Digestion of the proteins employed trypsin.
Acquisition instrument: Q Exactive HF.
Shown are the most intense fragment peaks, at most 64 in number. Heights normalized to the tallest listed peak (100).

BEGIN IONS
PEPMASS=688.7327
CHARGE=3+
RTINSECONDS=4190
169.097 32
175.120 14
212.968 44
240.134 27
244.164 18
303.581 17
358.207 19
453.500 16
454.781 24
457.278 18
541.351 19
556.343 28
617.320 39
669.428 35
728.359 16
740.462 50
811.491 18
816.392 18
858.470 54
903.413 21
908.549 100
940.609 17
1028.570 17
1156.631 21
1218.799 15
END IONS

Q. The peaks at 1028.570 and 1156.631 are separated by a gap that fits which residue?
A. The separation is 128.061, consistent with glutamine (Q) at residue mass 128.059.

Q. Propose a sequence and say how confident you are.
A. KWLISTELGQPAAIVVNPK (confident, 99%)

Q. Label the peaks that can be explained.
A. y2 (244.164) | y3 (358.207) | y4 (457.278) | y5 (556.343) | y6 (669.428) | y7 (740.462) | y8 (811.491) | y9 (908.549) | y9++ (454.781) | b4 (541.351) | b7 (858.470) | b9 (1028.570) | b10 (1156.631) | int. PA (169.097) | int. PAA (240.134)

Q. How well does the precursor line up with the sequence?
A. The calculated m/z equals 688.7332; accordingly, the error equals -0.8 ppm.

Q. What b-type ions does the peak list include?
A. b4, b7, b9 and b10.